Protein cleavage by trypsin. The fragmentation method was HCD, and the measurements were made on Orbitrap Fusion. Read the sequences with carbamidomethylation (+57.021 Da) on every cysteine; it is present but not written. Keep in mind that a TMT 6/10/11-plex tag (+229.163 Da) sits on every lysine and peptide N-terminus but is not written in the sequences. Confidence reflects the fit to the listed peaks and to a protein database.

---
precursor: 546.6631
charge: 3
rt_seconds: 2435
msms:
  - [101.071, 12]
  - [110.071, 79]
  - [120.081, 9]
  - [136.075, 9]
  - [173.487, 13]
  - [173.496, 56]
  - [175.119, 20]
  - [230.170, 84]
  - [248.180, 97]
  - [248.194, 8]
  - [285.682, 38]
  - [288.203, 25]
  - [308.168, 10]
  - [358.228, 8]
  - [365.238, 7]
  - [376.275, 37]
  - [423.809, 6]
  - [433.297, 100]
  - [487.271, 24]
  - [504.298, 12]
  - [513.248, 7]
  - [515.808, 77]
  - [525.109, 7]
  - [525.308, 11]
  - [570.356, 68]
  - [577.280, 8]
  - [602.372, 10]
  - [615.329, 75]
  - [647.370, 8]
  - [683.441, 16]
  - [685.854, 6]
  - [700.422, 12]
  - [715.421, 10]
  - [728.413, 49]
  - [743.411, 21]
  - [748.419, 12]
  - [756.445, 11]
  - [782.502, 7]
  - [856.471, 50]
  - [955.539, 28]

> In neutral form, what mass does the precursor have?
Using (m/z − 1.00728) × 3, the mass is 1636.967 Da.

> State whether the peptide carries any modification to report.
Modifications to report: none.

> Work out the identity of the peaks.
y(1) +K (376.275); y(2) +G (433.297); y(3) +H (570.356); y(3)^2+ (285.682); y(4) +I (683.441); y(5) +V (782.502); b(1) +Q (358.228); b(2) +E (487.271); b(3) +Q (615.329); b(4) +I (728.413); b(5) +Q (856.471); b(6) +V (955.539); a(4) (700.422); imm. Q (101.071); imm. H (110.071); whole tag (230.170)

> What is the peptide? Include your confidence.
QEQIQVIHGK (firm)

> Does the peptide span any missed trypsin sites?
None were missed.

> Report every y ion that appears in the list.
y1, y2, y3, y4 and y5.

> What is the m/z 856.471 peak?
The peak at m/z 856.471 is assigned to b(5), which represents the first 5 residues (QEQIQ), charge 1+.